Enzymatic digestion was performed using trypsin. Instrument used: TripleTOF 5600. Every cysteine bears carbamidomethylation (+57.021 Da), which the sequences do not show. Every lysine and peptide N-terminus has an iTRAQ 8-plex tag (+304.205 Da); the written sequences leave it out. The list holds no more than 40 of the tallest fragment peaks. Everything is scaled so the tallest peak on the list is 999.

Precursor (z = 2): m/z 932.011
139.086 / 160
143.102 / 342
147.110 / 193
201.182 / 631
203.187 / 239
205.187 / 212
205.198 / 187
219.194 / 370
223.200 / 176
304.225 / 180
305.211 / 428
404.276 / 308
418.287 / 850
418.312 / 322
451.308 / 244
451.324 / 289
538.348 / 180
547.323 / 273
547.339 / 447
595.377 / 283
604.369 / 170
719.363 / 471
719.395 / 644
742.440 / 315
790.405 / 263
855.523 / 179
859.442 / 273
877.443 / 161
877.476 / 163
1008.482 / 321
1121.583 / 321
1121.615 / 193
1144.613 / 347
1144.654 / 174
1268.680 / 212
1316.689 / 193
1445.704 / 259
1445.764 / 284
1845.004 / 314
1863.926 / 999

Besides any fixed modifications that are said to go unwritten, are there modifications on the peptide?
No.

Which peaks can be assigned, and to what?
tag ion (305.211) | y(1) (451.324) | y(2) (538.348) | b(2) (547.339) | y(3) (595.377) | b(3) (604.369) | b(4) (719.395) | y(4) (742.440) | y(5) (855.523) | b(6)-H2O (859.442) | b(6) (877.443) | b(7) (1008.482) | b(8) (1121.583) | y(8) (1144.613) | y(10) (1316.689) | y(11) (1445.704)

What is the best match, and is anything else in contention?
LEGDASMLFGSK, high